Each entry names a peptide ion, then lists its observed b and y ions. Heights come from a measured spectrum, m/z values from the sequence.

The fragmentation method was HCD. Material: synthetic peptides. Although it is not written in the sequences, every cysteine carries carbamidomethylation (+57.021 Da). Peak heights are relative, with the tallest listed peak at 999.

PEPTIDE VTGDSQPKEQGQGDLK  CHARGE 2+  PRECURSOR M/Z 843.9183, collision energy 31
-----
147.113 40 y1
201.123 90 b2
373.172 100 b4
460.204 50 b5
550.291 80 y10^2
588.262 140 b6
614.320 10 y11^2
657.836 60 y12^2
715.350 20 y13^2
743.860 90 y14^2
794.384 110 y15^2
1002.521 40 y9
1099.574 999 y10
1227.633 20 y11
1314.665 50 y12
1486.713 30 y14
-----

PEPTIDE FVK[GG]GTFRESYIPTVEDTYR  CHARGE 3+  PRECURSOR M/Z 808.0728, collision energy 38
-----
175.119 300 y1
247.144 50 b2
338.182 60 y2
439.230 500 y3
489.282 110 b3
490.738 80 y8^2
540.285 20 b8^2
554.257 180 y4
583.801 30 b9^2
683.299 180 y5
782.368 240 y6
883.416 310 y7
967.468 150 y16^2
980.468 999 y8
1088.537 170 y17^2
1093.552 80 y9
1166.595 40 b9
1329.659 120 b10
1343.648 40 y11
1472.690 30 y12
-----

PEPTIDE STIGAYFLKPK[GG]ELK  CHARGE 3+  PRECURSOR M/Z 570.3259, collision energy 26
-----
147.113 10 y1
189.087 200 b2
260.197 40 y2
359.193 10 b4
428.766 10 y6^2
558.842 50 y8^2
640.374 110 y9^2
675.893 100 y10^2
704.403 999 y11^2
728.430 90 y5
760.945 819 y12^2
811.469 30 y13^2
856.525 30 y6
969.609 20 y7
1116.678 10 y8
-----

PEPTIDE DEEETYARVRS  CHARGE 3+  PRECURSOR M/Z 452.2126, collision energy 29
-----
106.050 20 y1
245.077 140 b2
294.682 20 y5^2
374.119 10 b3
376.214 80 y6^2
426.738 180 y7^2
491.259 350 y8^2
555.781 999 y9^2
620.302 40 y10^2
625.294 30 b10^2
-----

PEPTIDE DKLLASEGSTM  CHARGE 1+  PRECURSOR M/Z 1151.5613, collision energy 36
-----
150.058 67 y1
244.129 788 b2
251.106 200 y2
338.138 67 y3
357.213 999 b3
395.159 44 y4
470.297 655 b4
524.202 89 y5
541.334 788 b5
611.234 100 y6
628.366 278 b6
682.271 178 y7
757.409 278 b7
795.355 111 y8
814.430 178 b8
901.463 111 b9
1002.510 111 b10
1036.534 78 y10
-----

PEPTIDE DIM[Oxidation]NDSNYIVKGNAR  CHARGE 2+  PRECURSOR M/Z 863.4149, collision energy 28
-----
175.119 140 y1
376.154 150 b3
417.220 979 y4
545.315 899 y5
605.224 140 b5
644.384 659 y6
749.359 999 y13^2
757.468 340 y7
805.901 210 y14^2
920.531 170 y8
969.362 150 b8
1034.574 180 y9
1121.606 500 y10
1236.633 150 y11
1350.676 150 y12
-----

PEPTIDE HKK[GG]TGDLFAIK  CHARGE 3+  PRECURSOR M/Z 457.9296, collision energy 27
-----
147.113 589 y1
239.655 20 y4^2
254.653 40 b3^2
260.197 150 y2
266.161 70 b2
305.177 80 b4^2
331.234 110 y3
333.688 40 b5^2
391.201 240 b6^2
447.743 220 b7^2
478.302 260 y4
508.299 40 b3
521.277 330 b8^2
553.814 40 y9^2
556.796 999 b9^2
591.386 140 y5
609.347 30 b4
613.338 210 b10^2
617.861 110 y10^2
666.368 20 b5
706.413 60 y6
763.435 140 y7
781.395 40 b6
864.483 50 y8
894.479 50 b7
1041.548 20 b8
1112.585 120 b9
-----

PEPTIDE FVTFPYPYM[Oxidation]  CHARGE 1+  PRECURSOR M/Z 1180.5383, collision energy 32
-----
166.053 110 y1
247.144 70 b2
329.117 160 y2
348.192 110 b3
426.169 999 y3
589.233 80 y4
686.285 250 y5
833.354 50 y6
-----

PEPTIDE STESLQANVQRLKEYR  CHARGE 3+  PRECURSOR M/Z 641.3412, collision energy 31
-----
175.119 60 y1
189.087 240 b2
318.130 60 b3
338.182 190 y2
405.162 70 b4
432.756 20 y6^2
467.225 20 y3
496.785 20 y7^2
518.246 10 b5
546.320 40 y8^2
595.320 30 y4
603.341 140 y9^2
638.860 480 y10^2
702.889 819 y11^2
708.404 10 y5
759.431 430 y12^2
792.921 10 b14^2
802.947 999 y13^2
867.468 899 y14^2
917.992 40 y15^2
-----

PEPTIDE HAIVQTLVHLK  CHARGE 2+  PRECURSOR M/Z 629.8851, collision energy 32
-----
147.113 50 y1
209.103 999 b2
260.197 150 y2
322.187 300 b3
397.256 340 y3
421.256 120 b4
496.324 120 y4
500.290 509 b9^2
549.314 50 b5
556.832 150 b10^2
561.356 20 y10^2
609.408 60 y5
650.362 80 b6
710.456 110 y6
838.515 150 y7
862.515 410 b8
937.583 380 y8
999.573 50 b9
1050.667 629 y9
1121.704 290 y10
-----

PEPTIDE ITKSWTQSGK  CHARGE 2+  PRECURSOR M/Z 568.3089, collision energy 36
-----
147.113 290 y1
204.134 110 y2
215.139 280 b2
291.166 210 y3
343.234 80 b3
397.196 50 y7^2
419.225 250 y4
430.266 40 b4
461.243 250 y8^2
466.745 190 b8^2
511.767 180 y9^2
520.273 360 y5
616.345 50 b5
706.352 300 y6
717.393 90 b6
793.384 999 y7
845.452 90 b7
921.479 370 y8
932.484 150 b8
989.505 210 b9
1022.527 320 y9
-----

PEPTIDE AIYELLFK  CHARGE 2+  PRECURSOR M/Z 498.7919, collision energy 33
-----
147.113 140 y1
185.128 220 b2
294.181 380 y2
348.192 20 b3
406.731 20 y6^2
407.265 180 y3
477.234 20 b4
520.349 250 y4
649.392 230 y5
812.455 999 y6
925.539 30 y7
-----

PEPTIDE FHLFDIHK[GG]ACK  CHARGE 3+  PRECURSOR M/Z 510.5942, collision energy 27
-----
147.113 50 y1
285.135 599 b2
307.143 50 y2
378.181 80 y3
379.192 190 y5^2
398.219 170 b3
435.734 769 y6^2
455.732 40 b7^2
493.248 70 y7^2
545.287 20 b4
566.782 300 y8^2
576.801 30 b8^2
612.320 20 b9^2
620.318 250 y4
623.324 999 y9^2
660.314 310 b5
691.854 110 y10^2
757.377 100 y5
773.398 60 b6
870.461 20 y6
985.488 60 y7
1132.557 10 y8
-----